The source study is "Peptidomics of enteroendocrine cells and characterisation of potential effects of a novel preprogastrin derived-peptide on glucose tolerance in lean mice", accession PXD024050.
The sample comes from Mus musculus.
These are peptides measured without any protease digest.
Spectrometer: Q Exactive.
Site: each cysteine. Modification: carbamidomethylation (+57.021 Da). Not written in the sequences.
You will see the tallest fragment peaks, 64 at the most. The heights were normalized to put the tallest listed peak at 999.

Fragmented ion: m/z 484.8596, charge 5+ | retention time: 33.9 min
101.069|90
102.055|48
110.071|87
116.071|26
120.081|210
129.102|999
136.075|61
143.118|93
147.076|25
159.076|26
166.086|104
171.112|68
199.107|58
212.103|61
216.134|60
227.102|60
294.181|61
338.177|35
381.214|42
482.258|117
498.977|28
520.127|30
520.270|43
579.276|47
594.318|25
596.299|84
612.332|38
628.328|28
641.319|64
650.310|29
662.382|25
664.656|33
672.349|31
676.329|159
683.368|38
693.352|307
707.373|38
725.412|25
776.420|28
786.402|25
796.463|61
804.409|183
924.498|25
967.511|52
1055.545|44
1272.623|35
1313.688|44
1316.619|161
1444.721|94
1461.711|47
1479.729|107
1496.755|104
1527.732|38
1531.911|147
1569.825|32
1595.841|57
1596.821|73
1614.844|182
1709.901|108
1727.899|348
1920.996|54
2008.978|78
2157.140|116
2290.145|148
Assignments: 166.086 is y1 | 294.181 is y2 | 381.214 is y3 | 482.258 is y4 | 596.299 is y5 | 693.352 is y6 | 1496.755 is y13 | 2008.978 is y18 | 171.112 is b2 | 725.412 is b7 | 796.463 is b8 | 924.498 is b9 | 1727.899 is b16 | 579.276 is y5-NH3 | 676.329 is y6-NH3 | 338.177 is y6-H2O++ | 1479.729 is y13-NH3 | 804.409 is y14-NH3++ | 2290.145 is y21-NH3 | 1595.841 is b15-H2O | 1596.821 is b15-NH3 | 1709.901 is b16-H2O | 1920.996 is b18-H2O | 1055.545 is b20-NH3++ | 143.118 is a2 | 159.076 is int. SA | 199.107 is int. PT | 212.103 is int. NP | 216.134 is int. SK | 227.102 is int. PE | 101.069 is imm Q | 102.055 is imm E | 110.071 is imm H | 120.081 is imm F
Top hit: LGIKPESAQPHRPTTNPNTSKF
Posterior probability: 99%
Formula: C106H170N32O33
Theoretical neutral mass: 2419.2608 Da
Precursor error: +0.3 ppm
Share of listed intensity explained: 56%
Bond coverage: 11 of 21
Stretches of unproven order: L1-G2, I3-K4, P5-S7, P10-N16